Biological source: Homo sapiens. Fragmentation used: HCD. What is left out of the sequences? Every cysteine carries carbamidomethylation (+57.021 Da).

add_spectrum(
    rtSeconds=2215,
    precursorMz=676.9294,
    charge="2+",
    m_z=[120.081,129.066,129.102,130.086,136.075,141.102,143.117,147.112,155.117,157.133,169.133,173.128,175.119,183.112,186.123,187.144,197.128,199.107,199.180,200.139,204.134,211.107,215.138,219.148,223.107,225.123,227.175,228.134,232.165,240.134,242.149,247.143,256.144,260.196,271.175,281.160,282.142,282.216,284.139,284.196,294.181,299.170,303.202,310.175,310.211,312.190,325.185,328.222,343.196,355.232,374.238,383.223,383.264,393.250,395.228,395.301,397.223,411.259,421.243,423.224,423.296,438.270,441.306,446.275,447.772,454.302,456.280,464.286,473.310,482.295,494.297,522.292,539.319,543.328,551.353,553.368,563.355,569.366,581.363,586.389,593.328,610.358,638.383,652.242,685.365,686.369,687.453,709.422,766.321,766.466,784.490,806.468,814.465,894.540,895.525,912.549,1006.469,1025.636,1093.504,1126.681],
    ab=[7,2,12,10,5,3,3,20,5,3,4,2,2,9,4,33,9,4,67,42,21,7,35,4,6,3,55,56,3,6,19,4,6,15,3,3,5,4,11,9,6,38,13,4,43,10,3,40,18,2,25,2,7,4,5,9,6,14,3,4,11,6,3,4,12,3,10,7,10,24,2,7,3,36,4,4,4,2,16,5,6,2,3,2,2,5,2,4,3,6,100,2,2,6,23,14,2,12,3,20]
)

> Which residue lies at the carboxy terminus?
It is lysine (K).

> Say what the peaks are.
147.112 y1+ | 204.134 y2+ | 303.202 y3+ | 374.238 y4+ | 473.310 y5+ | 586.389 y6+ | 784.490 y8+ | 912.549 y9+ | 1025.636 y10+ | 1126.681 y11+ | 227.175 b2+ | 328.222 b3+ | 441.306 b4+ | 569.366 b5+ | 129.102 y1-H2O+ | 130.086 y1-NH3+ | 186.123 y2-H2O+ | 456.280 y5-NH3+ | 894.540 y9-H2O+ | 895.525 y9-NH3+ | 447.772 y9-H2O++ | 310.211 b3-H2O+ | 423.296 b4-H2O+ | 551.353 b5-H2O+ | 199.180 a2+ | 187.144 internal LT-CO | 197.128 internal LT-H2O | 199.107 internal PT | 215.138 internal LT | 228.134 internal AVG | 242.149 internal LQ | 284.196 internal LVA | 294.181 internal PTL-H2O | 312.190 internal PTL | 325.185 internal TLQ-H2O | 343.196 internal TLQ | 383.264 internal LVAV | 411.259 internal PTLV | 482.295 internal PTLVA | 581.363 internal PTLVAV

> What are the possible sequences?
ILTLQPTLVAVGK 99%